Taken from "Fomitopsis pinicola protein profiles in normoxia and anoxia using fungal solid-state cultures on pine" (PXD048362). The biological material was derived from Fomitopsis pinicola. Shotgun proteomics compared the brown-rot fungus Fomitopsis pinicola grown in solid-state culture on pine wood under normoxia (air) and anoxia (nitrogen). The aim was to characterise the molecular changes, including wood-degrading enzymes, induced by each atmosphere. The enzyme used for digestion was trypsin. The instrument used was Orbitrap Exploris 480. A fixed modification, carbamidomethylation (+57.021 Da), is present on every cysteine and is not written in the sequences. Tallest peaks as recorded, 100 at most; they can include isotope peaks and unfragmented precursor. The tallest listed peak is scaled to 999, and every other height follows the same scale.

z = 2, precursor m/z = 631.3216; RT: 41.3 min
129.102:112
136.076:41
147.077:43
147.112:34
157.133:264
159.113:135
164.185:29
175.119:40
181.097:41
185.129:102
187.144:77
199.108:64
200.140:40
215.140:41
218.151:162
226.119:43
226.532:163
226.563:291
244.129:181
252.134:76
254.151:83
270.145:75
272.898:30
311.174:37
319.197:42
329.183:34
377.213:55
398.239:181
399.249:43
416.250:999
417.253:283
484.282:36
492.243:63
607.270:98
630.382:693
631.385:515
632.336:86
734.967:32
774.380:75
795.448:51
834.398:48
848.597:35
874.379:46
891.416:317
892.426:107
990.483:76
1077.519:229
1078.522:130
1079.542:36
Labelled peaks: 891.416 y8 | 157.133 a2 | 1077.519 y10 | 244.129 SVG internal | 1078.522 y10 iso1 | 892.426 y8 iso1 | 185.129 b2 | 607.270 y5 | 254.151 b3-H2O | 990.483 y9 | 492.243 y4 | 377.213 y3 | 834.398 y7 | 226.119 SVG-H2O internal | 175.119 y1
Sequences that fit:
* AISVGNLDDTTR [99%]
Chemical formula: C51H88N16O21
Theoretical neutral mass: 1260.6310 Da
Precursor mass error: -1.9 ppm
Intensity explained: 28%
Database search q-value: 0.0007
Order not fixed by the main ion series: A1-I2, N6-L7